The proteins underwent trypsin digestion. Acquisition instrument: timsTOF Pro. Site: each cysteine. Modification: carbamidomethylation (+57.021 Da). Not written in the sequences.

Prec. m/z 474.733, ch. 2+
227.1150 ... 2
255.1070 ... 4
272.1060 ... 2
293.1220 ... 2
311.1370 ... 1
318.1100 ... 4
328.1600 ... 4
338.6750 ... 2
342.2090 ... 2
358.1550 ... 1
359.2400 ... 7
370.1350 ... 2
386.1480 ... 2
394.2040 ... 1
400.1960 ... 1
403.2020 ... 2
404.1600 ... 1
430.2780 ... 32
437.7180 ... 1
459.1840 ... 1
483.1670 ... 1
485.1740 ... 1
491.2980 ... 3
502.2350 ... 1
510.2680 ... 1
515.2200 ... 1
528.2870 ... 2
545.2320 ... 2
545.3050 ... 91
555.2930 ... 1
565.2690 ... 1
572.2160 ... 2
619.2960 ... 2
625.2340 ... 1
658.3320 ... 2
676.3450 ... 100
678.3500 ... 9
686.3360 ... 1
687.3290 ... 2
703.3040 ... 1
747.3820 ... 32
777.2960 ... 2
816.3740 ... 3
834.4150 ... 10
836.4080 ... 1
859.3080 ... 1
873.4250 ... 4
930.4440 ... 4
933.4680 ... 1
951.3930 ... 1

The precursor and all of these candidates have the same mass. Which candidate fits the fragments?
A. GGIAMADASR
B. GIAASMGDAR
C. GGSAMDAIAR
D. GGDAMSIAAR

Best fit: C
Number of matched b and y ions: 1 for A, 1 for B, 9 for C and 3 for D.

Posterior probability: 0.99
Annotated peaks:
255.1070 b4-H2O+
318.1100 int. AMD
338.6750 y6++
359.2400 y3+
386.1480 b5-H2O+
404.1600 b5+
430.2780 y4+
545.3050 y5+
572.2160 b7-H2O+
658.3320 y6-H2O+
676.3450 y6+
703.3040 b8+
747.3820 y7+
834.4150 y8+
873.4250 y9-H2O+